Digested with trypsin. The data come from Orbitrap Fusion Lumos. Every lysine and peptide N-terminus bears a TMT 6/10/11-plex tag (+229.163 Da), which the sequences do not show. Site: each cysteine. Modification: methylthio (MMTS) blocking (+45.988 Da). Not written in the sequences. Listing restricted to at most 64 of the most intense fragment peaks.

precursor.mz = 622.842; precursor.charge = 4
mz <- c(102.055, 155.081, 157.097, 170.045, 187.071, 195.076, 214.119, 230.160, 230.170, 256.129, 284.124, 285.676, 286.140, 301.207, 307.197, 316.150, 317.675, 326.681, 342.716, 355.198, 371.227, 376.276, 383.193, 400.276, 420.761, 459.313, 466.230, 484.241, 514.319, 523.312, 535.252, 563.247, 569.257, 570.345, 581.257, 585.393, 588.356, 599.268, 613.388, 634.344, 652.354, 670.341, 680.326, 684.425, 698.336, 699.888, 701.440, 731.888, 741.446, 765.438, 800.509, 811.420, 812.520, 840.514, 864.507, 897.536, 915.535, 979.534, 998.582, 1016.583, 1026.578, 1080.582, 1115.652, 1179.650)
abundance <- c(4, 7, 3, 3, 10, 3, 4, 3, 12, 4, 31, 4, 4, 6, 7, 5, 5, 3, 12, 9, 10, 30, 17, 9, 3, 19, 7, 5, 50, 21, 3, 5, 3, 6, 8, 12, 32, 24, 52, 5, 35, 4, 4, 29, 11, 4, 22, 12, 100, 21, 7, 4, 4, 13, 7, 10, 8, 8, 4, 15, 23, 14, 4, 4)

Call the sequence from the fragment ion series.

The neutral mass of the precursor (m/z 622.842, 4+) is 2487.339 Da.

y series, read from the C-terminus, beginning at water plus a proton (19.018):
y1 376.276: +357.258 = K(+229.16)
y2 523.312: +147.036 = M(+15.99)
y3 652.354: +129.042 = E
y4 765.438: +113.084 = L/I
y5 864.507: +99.069 = V
y6 979.534: +115.027 = D
y7 1080.582: +101.048 = T
y8 1179.650: +99.068 = V
Delta (MH+ - last y): 1308.70 = residues left unassigned

Start at 1.007 (a proton) and follow the b series from the N-terminus:
b1 301.207: +300.200 = A with the terminal +229.16
b2 400.276: +99.069 = V
b3 514.319: +114.043 = N
b4 613.388: +99.069 = V
b5 684.425: +71.037 = A
b6 741.446: +57.021 = G
b7 840.514: +99.068 = V
b8 897.536: +57.022 = G
b9 1026.578: +129.042 = E

Given the precursor mass, the b ion at 1026.578 and the y ion at 1179.650 break bonds that are 283.13 apart: a gap that fits P + W (order open)

What the steps support is AVNVAGVGE<283.13>VTDVLEM[+15.9949]K; they leave the rest open. Leu and Ile weigh the same, so both are written L.

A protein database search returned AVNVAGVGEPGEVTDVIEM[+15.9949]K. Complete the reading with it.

283.13 Da is PGE, whose residues add up to 283.117.
Whole peptide: calculated 2487.330 Da, measured 2487.339.

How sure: near certain, 99%
Peak identities: imm E 102.055, int(PG) 155.081, int(GV) 157.097, int(GE) 187.071, int(VN) 214.119, intact tag 230.170, int(GEP) 284.124, int(VGE) 286.140, b1 301.207, int(VTD) 316.150, y3-H2O++ 317.675, y3++ 326.681, y1 376.276, int(VGEP) 383.193, b2 400.276, y2-CH4SO 459.313, int(PGEVT) 484.241, b3 514.319, y2 523.312, a4 585.393, y3-CH4SO 588.356, int(PGEVTD) 599.268, b4 613.388, y3-H2O 634.344, y3 652.354, b5 684.425, y11-CH4SO++ 699.888, y4-CH4SO 701.440, y11++ 731.888, b6 741.446, y4 765.438, y5-CH4SO 800.509, a7 812.520, b7 840.514, y5 864.507, b8 897.536, y6-CH4SO 915.535, y6 979.534, a9 998.582, y7-CH4SO 1016.583, b9 1026.578, y7 1080.582, y8-CH4SO 1115.652, y8 1179.650